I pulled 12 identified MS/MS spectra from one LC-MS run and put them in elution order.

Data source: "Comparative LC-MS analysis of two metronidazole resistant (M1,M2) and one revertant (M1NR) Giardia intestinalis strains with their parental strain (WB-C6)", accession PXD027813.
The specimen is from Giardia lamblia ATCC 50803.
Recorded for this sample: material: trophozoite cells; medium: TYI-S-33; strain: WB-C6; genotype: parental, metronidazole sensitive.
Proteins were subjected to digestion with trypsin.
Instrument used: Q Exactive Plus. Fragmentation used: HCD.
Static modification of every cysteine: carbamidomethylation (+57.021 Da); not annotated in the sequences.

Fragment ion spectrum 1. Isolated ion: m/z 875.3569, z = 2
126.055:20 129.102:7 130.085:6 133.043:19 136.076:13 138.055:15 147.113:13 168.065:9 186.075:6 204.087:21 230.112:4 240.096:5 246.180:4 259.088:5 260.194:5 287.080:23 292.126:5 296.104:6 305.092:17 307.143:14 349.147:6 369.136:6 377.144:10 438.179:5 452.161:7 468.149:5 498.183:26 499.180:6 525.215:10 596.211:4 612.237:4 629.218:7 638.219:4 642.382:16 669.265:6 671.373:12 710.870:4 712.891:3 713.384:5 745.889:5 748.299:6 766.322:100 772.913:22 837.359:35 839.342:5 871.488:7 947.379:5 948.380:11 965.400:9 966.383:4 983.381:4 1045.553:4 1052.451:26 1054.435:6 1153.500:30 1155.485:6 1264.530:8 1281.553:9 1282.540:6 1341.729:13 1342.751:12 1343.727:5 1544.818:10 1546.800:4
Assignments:
147.113,y(1) +K
307.143,y(2) +C
438.179,y(3) +M
525.215,y(4) +S
612.237,y(5) +S
669.265,y(6) +G
766.322,y(7) +P
837.359,y(8) +A
965.400,y(9) +Q
1052.451,y(10) +S
1153.500,y(11) +T
1281.553,y(12) +Q
305.092,b(3) +GSC
468.149,b(4) +Y
596.211,b(5) +Q
983.381,b(9)
129.102,y(1)-H2O
130.085,y(1)-NH3
748.299,y(7)-H2O
948.380,y(9)-NH3
1264.530,y(12)-NH3
287.080,b(3)-H2O
230.112,internal QT
292.126,internal YQ
452.161,internal CYQ
133.043,C(cam) immonium
136.076,Y immonium
Candidate: GSCYQTSQAPGSSMCK at M+1 [confident, 99%]
PTMs: only the fixed ones | Elemental formula: C68H109N21O27S3 | Protein match: VSP (GL50803_00137617, A8BEU2) | Location: 98-113 | Taxon: Giardia intestinalis

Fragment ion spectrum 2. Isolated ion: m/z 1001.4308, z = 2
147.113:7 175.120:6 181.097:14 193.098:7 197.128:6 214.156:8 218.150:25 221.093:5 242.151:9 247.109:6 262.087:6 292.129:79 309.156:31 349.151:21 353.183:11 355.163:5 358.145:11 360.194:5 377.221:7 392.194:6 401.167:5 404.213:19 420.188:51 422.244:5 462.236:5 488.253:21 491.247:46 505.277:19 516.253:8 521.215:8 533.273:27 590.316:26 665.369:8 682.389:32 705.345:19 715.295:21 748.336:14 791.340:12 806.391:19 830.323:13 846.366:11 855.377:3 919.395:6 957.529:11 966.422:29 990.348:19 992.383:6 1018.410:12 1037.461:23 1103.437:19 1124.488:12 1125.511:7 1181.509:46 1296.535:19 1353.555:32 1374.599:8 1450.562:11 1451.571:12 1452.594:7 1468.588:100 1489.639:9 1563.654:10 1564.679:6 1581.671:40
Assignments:
147.113,y(1) +K
218.150,y(2) +A
404.213,y(4) +GE
491.247,y(5) +S
590.316,y(6) +V
705.345,y(7) +D
806.391,y(8) +T
966.422,y(9) +C
1037.461,y(10) +A
1124.488,y(11) +S
1181.509,y(12) +G
1353.555,y(14) +GD
1468.588,y(15) +N[+0.9840]
1581.671,y(16) +L
791.340,y(16) 2+
855.377,y(17) 2+ +Q
292.129,b(3) +AGY
420.188,b(4) +Q
533.273,b(5) +L
1451.571,y(15)-NH3
1563.654,y(16)-H2O
846.366,y(17)-H2O 2+
1018.410,b(11)-NH3
392.194,a(4)
505.277,a(5)
193.098,internal GY-CO
214.156,internal QL-CO
221.093,internal GY
242.151,internal QL
262.087,internal CT
349.151,internal GYQ
401.167,internal LN[+0.9840]GD
462.236,internal GYQL
Candidate: AGYQLN[+0.9840]GDGSACTDVSGEAK at M+1 [fairly confident, 90%]
PTMs: deamidation on N6 | Elemental formula: C80H125N23O35S | Protein match: High cysteine protein (GL50803_0012063, A8BFL9) | Location: 139-158 | Taxon: Giardia intestinalis

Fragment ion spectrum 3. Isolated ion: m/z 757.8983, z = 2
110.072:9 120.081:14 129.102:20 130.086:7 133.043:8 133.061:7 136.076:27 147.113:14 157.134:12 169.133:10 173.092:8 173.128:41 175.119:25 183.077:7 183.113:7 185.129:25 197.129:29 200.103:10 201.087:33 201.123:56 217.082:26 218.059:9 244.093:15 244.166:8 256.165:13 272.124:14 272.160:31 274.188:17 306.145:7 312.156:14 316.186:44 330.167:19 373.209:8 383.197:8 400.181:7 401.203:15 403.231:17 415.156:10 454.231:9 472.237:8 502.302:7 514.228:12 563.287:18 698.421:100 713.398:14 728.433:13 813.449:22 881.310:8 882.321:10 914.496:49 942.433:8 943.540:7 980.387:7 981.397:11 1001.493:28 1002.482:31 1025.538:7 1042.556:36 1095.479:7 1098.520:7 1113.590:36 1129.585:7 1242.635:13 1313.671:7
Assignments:
175.119,y(1) +R
274.188,y(2) +V
403.231,y(3) +E
502.302,y(4) +V
698.421,y(6) +PV
813.449,y(7) +D
914.496,y(8) +T
1042.556,y(9) +Q
1113.590,y(10) +A
1242.635,y(11) +E
1313.671,y(12) +A
201.123,b(2) +SL
272.160,b(3) +A
401.203,b(4) +E
472.237,b(5) +A
183.113,b(2)-H2O
383.197,b(4)-H2O
454.231,b(5)-H2O
173.128,a(2)
244.166,a(3)
373.209,a(4)
157.134,internal LA-CO
169.133,internal PV-CO
173.092,internal AE-CO
183.077,internal AE-H2O
185.129,internal LA
197.129,internal PV
200.103,internal AQ
201.087,internal AE
217.082,internal TD
272.124,internal AEA
312.156,internal DPV
400.181,internal AEAQ
Candidate: SLAEAQTDPVVEVR at M+1 [confident, 99%]
PTMs: none | Elemental formula: C64H108N18O24 | Protein match: IAD-1alpha dynein heavy chain (GL50803_00100906, A8BUK9) | Location: 4615-4628 | Taxon: Giardia intestinalis

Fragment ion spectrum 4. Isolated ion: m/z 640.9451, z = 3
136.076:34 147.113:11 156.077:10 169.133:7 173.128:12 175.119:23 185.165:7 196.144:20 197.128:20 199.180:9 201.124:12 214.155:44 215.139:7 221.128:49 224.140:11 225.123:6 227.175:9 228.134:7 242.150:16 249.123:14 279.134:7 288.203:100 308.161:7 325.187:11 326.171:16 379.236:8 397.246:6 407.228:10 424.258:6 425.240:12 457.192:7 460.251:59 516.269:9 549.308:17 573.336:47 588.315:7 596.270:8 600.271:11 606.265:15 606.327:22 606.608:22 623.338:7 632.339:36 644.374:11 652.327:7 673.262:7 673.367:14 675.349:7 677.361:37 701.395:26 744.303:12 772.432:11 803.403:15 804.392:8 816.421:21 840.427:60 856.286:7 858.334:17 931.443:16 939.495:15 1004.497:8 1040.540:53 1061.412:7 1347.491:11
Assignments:
175.119,y(1) +R
288.203,y(2) +L
460.251,y(4) +GD
573.336,y(5) +I
644.374,y(6) +A
701.395,y(7) +G
816.421,y(8) +D
931.443,y(9) +D
249.123,b(2) +TF
858.334,b(8)
1347.491,b(13)
221.128,a(2)
242.150,internal GAI
Candidate: TFADHGDNMDDGAIGDLR at M+1 [confident, 99%]
PTMs: none | Elemental formula: C78H118N24O31S | Protein match: Uncharacterized protein (GL50803_003007, A8BFI3) | Location: 185-202 | Taxon: Giardia intestinalis

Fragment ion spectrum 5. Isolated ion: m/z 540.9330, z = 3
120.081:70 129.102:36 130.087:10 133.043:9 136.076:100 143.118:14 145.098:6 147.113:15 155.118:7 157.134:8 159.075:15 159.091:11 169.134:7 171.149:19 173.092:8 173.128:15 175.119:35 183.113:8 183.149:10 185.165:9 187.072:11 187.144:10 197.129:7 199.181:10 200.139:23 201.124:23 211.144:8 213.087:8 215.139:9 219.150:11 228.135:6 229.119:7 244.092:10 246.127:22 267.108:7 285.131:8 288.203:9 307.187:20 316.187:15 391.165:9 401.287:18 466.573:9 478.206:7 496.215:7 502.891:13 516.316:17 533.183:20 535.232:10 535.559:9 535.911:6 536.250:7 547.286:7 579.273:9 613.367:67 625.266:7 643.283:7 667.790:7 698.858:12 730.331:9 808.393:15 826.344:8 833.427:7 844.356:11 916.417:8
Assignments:
175.119,y(1) +R
288.203,y(2) +L
401.287,y(3) +I
516.316,y(4) +D
613.367,y(5) +P
307.187,y(5) 2+
267.108,b(2) +EH
496.215,b(5) +AAS
643.283,b(6) +F
844.356,b(8) +SN
478.206,b(5)-H2O
826.344,b(8)-H2O
159.075,internal AS
201.124,internal DI-CO
213.087,internal PD
229.119,internal DI
120.081,F immonium
136.076,Y immonium
Candidate: EHAASFSNYPDILR at M+1 [confident, 99%]
PTMs: none | Elemental formula: C72H106N20O23 | Protein match: Intraflagellar transport protein 172 (GL50803_0017105, A8BJ87) | Location: 1197-1210 | Taxon: Giardia intestinalis

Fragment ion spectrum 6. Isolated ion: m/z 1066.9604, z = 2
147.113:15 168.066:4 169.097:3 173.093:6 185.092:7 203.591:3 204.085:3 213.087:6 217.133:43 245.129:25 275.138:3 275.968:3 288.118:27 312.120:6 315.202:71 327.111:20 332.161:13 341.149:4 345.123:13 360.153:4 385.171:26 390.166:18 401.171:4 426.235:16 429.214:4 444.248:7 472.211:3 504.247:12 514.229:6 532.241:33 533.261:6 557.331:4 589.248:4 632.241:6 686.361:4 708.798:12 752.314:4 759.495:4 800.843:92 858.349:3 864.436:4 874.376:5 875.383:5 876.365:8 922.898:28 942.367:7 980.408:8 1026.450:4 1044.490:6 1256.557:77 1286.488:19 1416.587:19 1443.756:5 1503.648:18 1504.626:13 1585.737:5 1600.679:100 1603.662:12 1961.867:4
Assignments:
147.113,y(1) +K
315.202,y(3) +PA
444.248,y(4) +E
557.331,y(5) +L
686.361,y(6) +E
1044.490,y(9) +QDD
1256.557,y(11) +PD
1416.587,y(12) +C
708.798,y(12) 2+
1503.648,y(13) +S
752.314,y(13) 2+
1600.679,y(14) +P
800.843,y(14) 2+
874.376,y(15) 2+ +F
922.898,y(16) 2+ +P
980.408,y(17) 2+ +D
173.093,b(2) +TA
288.118,b(3) +D
385.171,b(4) +P
532.241,b(5) +F
876.365,b(8) +PSC
426.235,y(4)-H2O
514.229,b(5)-H2O
858.349,b(8)-H2O
504.247,a(5)
169.097,internal PA
185.092,internal PS
213.087,internal DP
217.133,internal PF-CO
245.129,internal PF
327.111,internal PSC-H2O
332.161,internal FPS
345.123,internal PSC
360.153,internal DPF
429.214,internal PFPS
Candidate: TADPFPSCPDQDDELEPAK at M+1 [confident, 99%]
PTMs: only the fixed ones | Elemental formula: C90H134N22O36S | Protein match: Uncharacterized protein (GL50803_0060562, A0A644F4A6) | Location: 863-881 | Taxon: Giardia intestinalis

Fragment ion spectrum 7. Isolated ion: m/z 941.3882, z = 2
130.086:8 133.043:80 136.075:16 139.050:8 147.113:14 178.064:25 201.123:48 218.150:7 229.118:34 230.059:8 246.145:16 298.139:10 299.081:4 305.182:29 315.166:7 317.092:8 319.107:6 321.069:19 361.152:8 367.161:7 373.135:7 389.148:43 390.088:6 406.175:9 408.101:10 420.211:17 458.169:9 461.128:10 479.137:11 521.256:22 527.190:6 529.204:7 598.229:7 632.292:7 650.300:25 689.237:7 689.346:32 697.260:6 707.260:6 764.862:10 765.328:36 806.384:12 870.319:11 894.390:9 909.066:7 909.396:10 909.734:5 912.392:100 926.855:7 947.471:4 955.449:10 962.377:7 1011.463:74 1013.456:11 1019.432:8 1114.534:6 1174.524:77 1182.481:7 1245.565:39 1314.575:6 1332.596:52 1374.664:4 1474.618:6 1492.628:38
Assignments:
147.113,y(1) +K
305.182,y(3) +GT
420.211,y(4) +D
521.256,y(5) +T
650.300,y(6) +E
765.328,y(7) +D
912.392,y(8) +F
1011.463,y(9) +V
1174.524,y(10) +Y
1245.565,y(11) +A
1332.596,y(12) +S
1492.628,y(13) +C
229.118,b(2) +DL
389.148,b(3) +C
870.319,b(7)
130.086,y(1)-NH3
632.292,y(6)-H2O
894.390,y(8)-H2O
1314.575,y(12)-H2O
1474.618,y(13)-H2O
689.237,b(6)-H2O
201.123,a(2)
361.152,a(3)
319.107,internal CSA
321.069,internal CC
390.088,internal CCS-H2O
408.101,internal CCS
479.137,internal CCSA
133.043,C(cam) immonium
136.075,Y immonium
Candidate: DLCCSAYVFDETDGTK at M+1 [confident, 99%]
PTMs: only the fixed ones | Elemental formula: C78H117N19O31S2 | Protein match: Translation initiation factor (GL50803_001657, A8BJ60) | Location: 54-69 | Taxon: Giardia intestinalis

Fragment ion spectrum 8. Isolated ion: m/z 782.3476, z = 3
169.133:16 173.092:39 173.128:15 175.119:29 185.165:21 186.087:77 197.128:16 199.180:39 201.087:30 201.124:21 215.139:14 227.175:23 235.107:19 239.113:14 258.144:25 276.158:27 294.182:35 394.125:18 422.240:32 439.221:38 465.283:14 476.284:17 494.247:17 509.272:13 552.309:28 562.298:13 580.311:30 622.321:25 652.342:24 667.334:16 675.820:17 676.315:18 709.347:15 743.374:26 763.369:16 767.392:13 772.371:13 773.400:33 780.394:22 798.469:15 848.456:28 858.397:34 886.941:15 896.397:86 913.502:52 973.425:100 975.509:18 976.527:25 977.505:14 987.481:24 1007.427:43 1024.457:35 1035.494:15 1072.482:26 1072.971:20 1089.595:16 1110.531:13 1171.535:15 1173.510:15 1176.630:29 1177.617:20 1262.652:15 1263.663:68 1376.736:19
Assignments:
276.158,y(2) +EK
439.221,y(3) +Y
552.309,y(4) +L
667.334,y(5) +D
896.397,y(7) +DN
1024.457,y(8) +Q
1171.535,y(9) +F
1072.482,y(18) 2+
201.087,b(2) +AE
622.321,b(6)
709.347,b(7) +S
780.394,b(8) +A
1173.510,b(11) +YDD
258.144,y(2)-H2O
1007.427,y(8)-NH3
763.369,b(8)-NH3
173.092,a(2)
294.182,internal PPV
394.125,internal YDD
422.240,internal PPVQ
509.272,internal PPVQS
580.311,internal PPVQSA
Candidate: AEPPVQSAYDDFQDNDLYEK at M+1 [confident, 99%]
PTMs: none | Elemental formula: C103H146N24O39 | Protein match: Uncharacterized protein (GL50803_0086815, A8B4V3) | Location: 242-261 | Taxon: Giardia intestinalis

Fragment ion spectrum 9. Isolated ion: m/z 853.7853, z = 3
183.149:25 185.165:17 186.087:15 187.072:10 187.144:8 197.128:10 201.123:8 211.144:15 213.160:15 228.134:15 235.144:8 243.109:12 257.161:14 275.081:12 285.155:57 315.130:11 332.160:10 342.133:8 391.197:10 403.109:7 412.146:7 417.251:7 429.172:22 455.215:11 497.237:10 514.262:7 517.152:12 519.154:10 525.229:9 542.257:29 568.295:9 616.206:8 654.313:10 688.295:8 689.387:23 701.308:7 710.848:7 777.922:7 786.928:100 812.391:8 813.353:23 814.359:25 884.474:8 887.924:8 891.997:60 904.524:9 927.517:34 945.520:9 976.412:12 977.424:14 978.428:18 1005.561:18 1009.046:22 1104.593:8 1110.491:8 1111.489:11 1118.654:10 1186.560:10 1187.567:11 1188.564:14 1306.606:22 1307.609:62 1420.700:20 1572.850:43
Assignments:
689.387,y(7)
1005.561,y(10) +TSK
1118.654,y(11) +L
1572.850,y(15)
786.928,y(15) 2+
891.997,y(17) 2+ +PI
927.517,y(18) 2+ +A
1009.046,y(19) 2+ +Y
187.072,b(2) +DA
315.130,b(3) +Q
429.172,b(4) +N
542.257,b(5) +L
201.123,y(2)-NH3
777.922,y(15)-H2O 2+
412.146,b(4)-NH3
525.229,b(5)-NH3
688.295,b(6)-NH3
514.262,a(5)
332.160,internal YAP
342.133,internal PDE
391.197,internal NLY
455.215,internal IPDE
568.295,internal PDELL
Candidate: DAQNLYAPIPDELLTSKPTTATAK at M+1 [fairly confident, 90%]
PTMs: none | Elemental formula: C113H184N28O39 | Protein match: Transcription factor (GL50803_0016568, A8BJJ3) | Location: 802-825 | Taxon: Giardia intestinalis

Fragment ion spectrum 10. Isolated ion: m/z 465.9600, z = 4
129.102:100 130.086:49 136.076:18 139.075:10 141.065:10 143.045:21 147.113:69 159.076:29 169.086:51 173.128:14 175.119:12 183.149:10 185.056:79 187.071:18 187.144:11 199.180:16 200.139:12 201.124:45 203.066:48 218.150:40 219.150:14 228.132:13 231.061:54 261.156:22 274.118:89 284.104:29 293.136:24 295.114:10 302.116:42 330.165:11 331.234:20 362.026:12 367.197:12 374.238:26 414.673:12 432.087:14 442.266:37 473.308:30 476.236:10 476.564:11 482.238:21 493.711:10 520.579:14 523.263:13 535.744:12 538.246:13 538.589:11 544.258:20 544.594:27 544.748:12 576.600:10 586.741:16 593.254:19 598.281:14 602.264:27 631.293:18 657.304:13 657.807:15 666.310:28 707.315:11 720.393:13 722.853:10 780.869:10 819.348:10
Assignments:
147.113,y(1) +K
218.150,y(2) +A
331.234,y(3) +L
414.673,y(7) 2+
544.748,y(9) 2+ +FL
602.264,y(10) 2+ +D
666.310,y(11) 2+ +K
722.853,y(12) 2+ +I
482.238,y(12) 3+
520.579,y(13) 3+ +D
544.258,y(14) 3+ +A
231.061,b(2) +DD
129.102,y(1)-H2O
130.086,y(1)-NH3
200.139,y(2)-H2O
201.124,y(2)-NH3
442.266,y(4)-NH3
535.744,y(9)-H2O 2+
593.254,y(10)-H2O 2+
657.304,y(11)-H2O 2+
203.066,a(2)
330.165,internal LSE
544.594,y(14) 3+ M+1
657.807,y(11)-H2O 2+ M+1
Candidate: DDADIKDFLSEDQLAK with a calcium ion in place of two protons (+37.947 Da); the site is not settled [fairly confident, 90%]
Protein match: pyruvate dehydrogenase (NADP(+)) (GL50803_00114609, E2RTZ1) | Location: 193-208 | Taxon: Giardia intestinalis

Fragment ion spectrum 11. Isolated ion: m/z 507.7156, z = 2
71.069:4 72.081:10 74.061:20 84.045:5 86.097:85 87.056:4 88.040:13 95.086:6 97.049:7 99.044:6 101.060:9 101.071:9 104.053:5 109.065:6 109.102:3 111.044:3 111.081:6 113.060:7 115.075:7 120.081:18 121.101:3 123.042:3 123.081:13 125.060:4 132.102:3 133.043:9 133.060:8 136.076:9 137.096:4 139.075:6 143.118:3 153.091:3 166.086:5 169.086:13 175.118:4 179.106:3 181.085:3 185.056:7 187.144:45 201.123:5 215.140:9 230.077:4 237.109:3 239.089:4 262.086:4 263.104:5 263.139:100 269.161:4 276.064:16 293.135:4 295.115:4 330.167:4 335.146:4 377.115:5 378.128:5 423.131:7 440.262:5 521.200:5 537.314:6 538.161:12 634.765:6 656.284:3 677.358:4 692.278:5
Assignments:
166.086,y(1) +F
263.139,y(2) +P
276.064,b(2) +CD
423.131,b(3) +F
538.161,b(4) +D
133.043,a(1)
187.144,internal LT-CO
215.140,internal LT
263.104,internal DF
330.167,internal DLT
378.128,internal DFD
74.061,T immonium
86.097,L/I immonium
88.040,D immonium
120.081,F immonium
Candidate: CDFDLTPF [fairly confident, 95%]
PTMs: only the fixed ones | Elemental formula: C46H63N9O15S | Protein match: 60S ribosomal protein L7a (GL50803_0017244, A8BLL7) | Location: 24-31 | Taxon: Giardia intestinalis

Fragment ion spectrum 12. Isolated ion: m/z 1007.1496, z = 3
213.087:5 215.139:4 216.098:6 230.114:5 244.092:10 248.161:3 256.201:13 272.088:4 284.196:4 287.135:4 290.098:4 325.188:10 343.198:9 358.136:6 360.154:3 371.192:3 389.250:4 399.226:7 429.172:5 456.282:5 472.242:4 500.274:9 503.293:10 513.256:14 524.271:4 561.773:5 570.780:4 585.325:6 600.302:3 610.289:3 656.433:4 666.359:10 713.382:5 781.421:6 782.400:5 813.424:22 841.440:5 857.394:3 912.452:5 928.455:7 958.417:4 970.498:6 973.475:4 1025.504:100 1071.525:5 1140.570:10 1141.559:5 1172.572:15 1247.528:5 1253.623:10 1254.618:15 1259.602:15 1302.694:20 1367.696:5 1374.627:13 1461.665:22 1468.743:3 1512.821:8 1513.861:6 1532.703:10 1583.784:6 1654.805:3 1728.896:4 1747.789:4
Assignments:
389.250,y(3) +TLR
503.293,y(4) +N
666.359,y(5) +Y
813.424,y(6) +F
928.455,y(7) +D
1025.504,y(8) +P
513.256,y(8) 2+
1172.572,y(9) +F
1259.602,y(10) +S
1374.627,y(11) +D
1461.665,y(12) +S
1532.703,y(13) +A
1747.789,y(15) +SQ
215.139,b(2) +IT
343.198,b(3) +Q
456.282,b(4) +L
585.325,b(5) +E
713.382,b(7) +GA
841.440,b(8) +Q
1071.525,b(10) +ET
325.188,b(3)-H2O
1254.618,b(12)-NH3
213.087,internal PD
216.098,internal SQ
230.114,internal TQ
272.088,internal SDS-H2O
287.135,internal SQA
290.098,internal SDS
360.154,internal FPD
371.192,internal QLE
472.242,internal TQLE
Candidate: ITQLEGAQETSLSQASDSFPDFYNTLR at M+1 [confident, 99%]
PTMs: none | Elemental formula: C131H200N34O48 | Protein match: Uncharacterized protein (GL50803_008471, E2RTS9) | Location: 299-325 | Taxon: Giardia intestinalis